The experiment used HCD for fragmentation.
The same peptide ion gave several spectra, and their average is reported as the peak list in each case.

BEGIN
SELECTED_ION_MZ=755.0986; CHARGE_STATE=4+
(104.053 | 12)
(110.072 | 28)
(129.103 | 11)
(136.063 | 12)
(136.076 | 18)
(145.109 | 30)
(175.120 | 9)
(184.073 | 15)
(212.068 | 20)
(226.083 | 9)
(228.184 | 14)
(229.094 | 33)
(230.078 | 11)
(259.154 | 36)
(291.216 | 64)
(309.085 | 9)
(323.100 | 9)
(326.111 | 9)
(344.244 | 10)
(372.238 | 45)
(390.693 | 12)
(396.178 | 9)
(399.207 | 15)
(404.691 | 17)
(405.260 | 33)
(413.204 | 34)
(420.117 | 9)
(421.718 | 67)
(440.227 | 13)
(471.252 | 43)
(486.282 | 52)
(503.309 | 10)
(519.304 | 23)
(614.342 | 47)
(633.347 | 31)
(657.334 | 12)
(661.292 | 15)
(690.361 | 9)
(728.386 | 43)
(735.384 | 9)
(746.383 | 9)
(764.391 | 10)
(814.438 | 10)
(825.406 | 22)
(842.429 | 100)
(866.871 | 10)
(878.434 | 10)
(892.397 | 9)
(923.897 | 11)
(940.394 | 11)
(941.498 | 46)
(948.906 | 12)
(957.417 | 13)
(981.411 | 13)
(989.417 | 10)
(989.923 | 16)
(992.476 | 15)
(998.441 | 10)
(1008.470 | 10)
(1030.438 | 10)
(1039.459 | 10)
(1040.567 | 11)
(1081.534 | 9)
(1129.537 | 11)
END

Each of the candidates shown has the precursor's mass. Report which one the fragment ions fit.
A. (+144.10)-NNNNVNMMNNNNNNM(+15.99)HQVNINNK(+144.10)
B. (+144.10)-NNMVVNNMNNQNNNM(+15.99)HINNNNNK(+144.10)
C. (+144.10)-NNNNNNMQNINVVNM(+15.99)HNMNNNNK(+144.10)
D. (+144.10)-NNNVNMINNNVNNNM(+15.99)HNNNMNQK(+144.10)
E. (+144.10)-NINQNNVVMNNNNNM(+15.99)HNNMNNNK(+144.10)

Select E ((+144.10)-NINQNNVVMNNNNNM(+15.99)HNNMNNNK(+144.10)). Tally of matched b and y ions: 4 for A, 5 for B, 8 for C, 2 for D and 19 for E.

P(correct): 85%
Lower-ranked matches: (+144.10)-NINQNNVVM(+15.99)NNNNNMHNNMNNNK(+144.10) (confidence 10%)
Fragment annotation, taking the likeliest candidate:
* 842.429 = b6
* 291.216 = y1
* 486.282 = b3
* 614.342 = b4
* 941.498 = b7
* 372.238 = b2
* 728.386 = b5
* 259.154 = b1
* 405.260 = y2
* 229.094 = int. NN
* 633.347 = y4
* 145.109 = tag ion
* 110.072 = immonium H
* 519.304 = y3
* 825.406 = b6-NH3
* 989.923 = y15++ iso1
* 992.476 = y7
* 957.417 = y15-CH4SO++
* 104.053 = immonium M
* 1129.537 = y8
* 1040.567 = b8
* 923.897 = y14++
* 344.244 = a2
* 989.417 = y15++
* 878.434 = y6
* 866.871 = y13++
* 764.391 = y5
* 814.438 = a6
* 1030.438 = y16-NH3++